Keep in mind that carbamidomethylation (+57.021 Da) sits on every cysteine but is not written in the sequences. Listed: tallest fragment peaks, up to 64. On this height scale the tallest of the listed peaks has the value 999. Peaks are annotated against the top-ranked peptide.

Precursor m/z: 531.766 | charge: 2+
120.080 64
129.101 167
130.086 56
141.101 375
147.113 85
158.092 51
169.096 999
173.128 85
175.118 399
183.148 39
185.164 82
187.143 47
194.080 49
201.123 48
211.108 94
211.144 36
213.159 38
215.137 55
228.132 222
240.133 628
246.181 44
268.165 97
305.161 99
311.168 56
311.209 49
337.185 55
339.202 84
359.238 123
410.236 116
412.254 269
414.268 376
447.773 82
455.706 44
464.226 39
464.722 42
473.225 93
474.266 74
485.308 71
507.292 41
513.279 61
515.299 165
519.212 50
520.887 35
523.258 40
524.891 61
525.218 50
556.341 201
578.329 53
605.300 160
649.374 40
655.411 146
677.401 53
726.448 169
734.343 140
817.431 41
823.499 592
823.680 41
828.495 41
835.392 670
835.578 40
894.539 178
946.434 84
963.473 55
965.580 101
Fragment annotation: 835.39 y(7), 175.12 y(1), 228.13 b(2), 605.30 y(5), 734.34 y(6), 359.24 y(3), 211.11 b(2)-NH3, 473.23 y(8)-H2O++, 946.43 y(8)-NH3, 474.27 y(4), 311.17 b(3)-H2O, 158.09 y(1)-NH3, 523.26 precursor-NH3++
Peptide: VQTEMDALR (99%)
Explained intensity: 25%; Bonds covered: 6 of 8; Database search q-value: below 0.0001; Protein: Maternal embryonic leucine zipper kinase (pig-1, U4PR86); Neutral mass: 1061.517 Da; Order not fixed by the main ion series: V1-Q2, A7-L8

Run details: Organism of origin: Caenorhabditis elegans. Recorded for this sample: material: embryos; treatment: heat stress (26 °C); extract: GFP-Trap immunoprecipitation. The protease here was trypsin. The measurements used Orbitrap Exploris 480 as the mass spectrometer and HCD for fragmentation.